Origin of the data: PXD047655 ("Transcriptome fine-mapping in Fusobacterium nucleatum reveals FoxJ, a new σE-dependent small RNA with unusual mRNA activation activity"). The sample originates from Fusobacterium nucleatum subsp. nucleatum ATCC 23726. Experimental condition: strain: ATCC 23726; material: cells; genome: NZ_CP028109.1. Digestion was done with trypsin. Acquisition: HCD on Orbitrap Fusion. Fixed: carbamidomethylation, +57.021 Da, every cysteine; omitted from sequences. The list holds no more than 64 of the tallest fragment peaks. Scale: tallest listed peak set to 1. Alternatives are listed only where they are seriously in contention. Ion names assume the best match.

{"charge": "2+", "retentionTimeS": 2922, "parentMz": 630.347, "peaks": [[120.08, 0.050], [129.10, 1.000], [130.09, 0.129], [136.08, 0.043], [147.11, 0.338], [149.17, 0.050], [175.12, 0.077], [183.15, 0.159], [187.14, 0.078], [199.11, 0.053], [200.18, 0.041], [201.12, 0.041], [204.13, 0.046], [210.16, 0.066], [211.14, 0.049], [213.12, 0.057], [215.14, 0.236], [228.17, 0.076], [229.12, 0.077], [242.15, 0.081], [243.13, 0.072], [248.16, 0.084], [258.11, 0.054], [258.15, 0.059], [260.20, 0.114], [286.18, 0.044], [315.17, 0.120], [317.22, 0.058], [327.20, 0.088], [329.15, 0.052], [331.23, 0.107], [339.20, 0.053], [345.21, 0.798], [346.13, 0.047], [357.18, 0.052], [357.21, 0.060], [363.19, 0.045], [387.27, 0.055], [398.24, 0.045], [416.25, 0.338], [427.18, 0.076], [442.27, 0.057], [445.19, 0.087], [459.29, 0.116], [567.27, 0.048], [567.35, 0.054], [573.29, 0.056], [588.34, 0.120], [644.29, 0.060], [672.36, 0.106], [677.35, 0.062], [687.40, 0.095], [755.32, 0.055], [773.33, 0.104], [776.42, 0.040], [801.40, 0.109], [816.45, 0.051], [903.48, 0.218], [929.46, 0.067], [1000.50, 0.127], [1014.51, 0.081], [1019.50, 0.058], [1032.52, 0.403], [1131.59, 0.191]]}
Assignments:
| m/z | ion |
|---|---|
| 129.10 | y_1-H2O |
| 130.09 | y_1-NH3 |
| 147.11 | y_1 |
| 200.18 | a_2 |
| 210.16 | b_2-H2O |
| 211.14 | b_2-NH3 |
| 228.17 | b_2 |
| 260.20 | y_2 |
| 329.15 | int EQA |
| 331.23 | y_3 |
| 339.20 | b_3-H2O |
| 346.13 | int ESE |
| 357.21 | b_3 |
| 442.27 | y_4-NH3 |
| 445.19 | int VESE |
| 459.29 | y_4 |
| 573.29 | b_5 |
| 588.34 | y_5 |
| 672.36 | b_6 |
| 687.40 | y_6 |
| 801.40 | b_7 |
| 816.45 | y_7 |
| 903.48 | y_8 |
| 929.46 | b_8 |
| 1000.50 | b_9 |
| 1014.51 | y_9-H2O |
| 1032.52 | y_9 |
| 1131.59 | y_10 |
Best match: KVESEVEQAIK
Match confidence: 0.99
Formula: C54H94N14O20
Monoisotopic mass: 1258.6769 Da
Intensity explained: 53%
Backbone bonds with an ion: 10 of 10
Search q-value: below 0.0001
Further peaks fit a co-eluting peptide: LENEVNSLSEK, charge 2, m/z 631.32; its peaks: b_2 243.13, b_3 357.18, y_3 363.19, y_6 677.35, y_7 776.42, y_9 1019.50